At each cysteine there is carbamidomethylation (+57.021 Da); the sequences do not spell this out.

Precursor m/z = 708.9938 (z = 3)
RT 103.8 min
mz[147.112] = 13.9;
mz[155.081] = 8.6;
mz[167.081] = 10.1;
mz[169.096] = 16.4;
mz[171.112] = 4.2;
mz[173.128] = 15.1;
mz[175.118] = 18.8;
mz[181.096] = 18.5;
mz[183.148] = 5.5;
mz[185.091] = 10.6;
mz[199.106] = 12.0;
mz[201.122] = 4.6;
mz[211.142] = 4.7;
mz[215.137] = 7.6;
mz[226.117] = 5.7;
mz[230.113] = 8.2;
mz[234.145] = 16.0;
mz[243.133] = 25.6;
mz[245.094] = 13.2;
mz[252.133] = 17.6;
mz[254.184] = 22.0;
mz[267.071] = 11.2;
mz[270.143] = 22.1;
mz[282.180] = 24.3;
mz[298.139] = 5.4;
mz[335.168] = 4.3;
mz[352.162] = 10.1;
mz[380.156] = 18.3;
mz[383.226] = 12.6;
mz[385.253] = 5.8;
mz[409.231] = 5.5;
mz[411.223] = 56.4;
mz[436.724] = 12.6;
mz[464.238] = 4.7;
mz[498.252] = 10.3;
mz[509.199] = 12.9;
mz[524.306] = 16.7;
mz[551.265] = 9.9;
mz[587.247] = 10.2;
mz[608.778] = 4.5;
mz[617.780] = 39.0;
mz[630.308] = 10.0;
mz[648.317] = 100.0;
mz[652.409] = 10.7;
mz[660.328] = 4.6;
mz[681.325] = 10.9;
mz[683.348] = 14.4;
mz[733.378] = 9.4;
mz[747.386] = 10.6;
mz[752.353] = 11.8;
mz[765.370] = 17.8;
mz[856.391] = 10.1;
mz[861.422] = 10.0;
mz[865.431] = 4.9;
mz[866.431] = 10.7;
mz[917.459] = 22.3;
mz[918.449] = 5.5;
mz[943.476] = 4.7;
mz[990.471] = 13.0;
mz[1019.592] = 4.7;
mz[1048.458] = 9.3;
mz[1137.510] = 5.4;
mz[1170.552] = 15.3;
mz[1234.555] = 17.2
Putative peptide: S(+79.97)VIEIPTAPM(+15.99)ENVPSTESK (highly likely)
Modifications: phosphorylation on S1 and oxidation on M10
Calculated mass: 2123.9698 Da
Error: -4.8 ppm
Bonds covered: 14 of 18
Interpreted peaks: 147.11 is y1, 234.15 is y2, 464.24 is y4, 551.27 is y5, 648.32 is y6, 747.39 is y7, 861.42 is y8, 990.47 is y9, 1137.51 is y10, 1234.56 is y11, 617.78 is y11++, 752.35 is y14++, 267.07 is b2, 380.16 is b3, 509.20 is b4, 630.31 is y6-H2O, 1170.55 is y11-CH4SO, 608.78 is y11-H2O++, 169.10 is b2-H3PO4, 282.18 is b3-H3PO4, 411.22 is b4-H3PO4, 524.31 is b5-H3PO4, 352.16 is a3, 167.08 is internal PS-H2O, 171.11 is internal PT-CO, 181.10 is internal PT-H2O, 183.15 is internal IP-CO, 185.09 is internal PS, 199.11 is internal PT, 211.14 is internal IP, 215.14 is internal IE-CO, 243.13 is internal IE, 245.09 is internal PM(+15.99), 252.13 is internal PTA-H2O, 270.14 is internal PTA, 383.23 is internal IPTA, 587.25 is internal PM(+15.99)ENV

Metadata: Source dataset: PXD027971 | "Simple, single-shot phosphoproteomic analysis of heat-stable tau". The study covers Macaca mulatta and Rattus norvegicus. Conditions of this sample: material: dorsolateral prefrontal cortex; time: 25.3 years of age; age group: aged; extract: heat-stable fraction, TiO2 phosphopeptide enrichment. For digestion, trypsin was used. Data were collected on Q Exactive.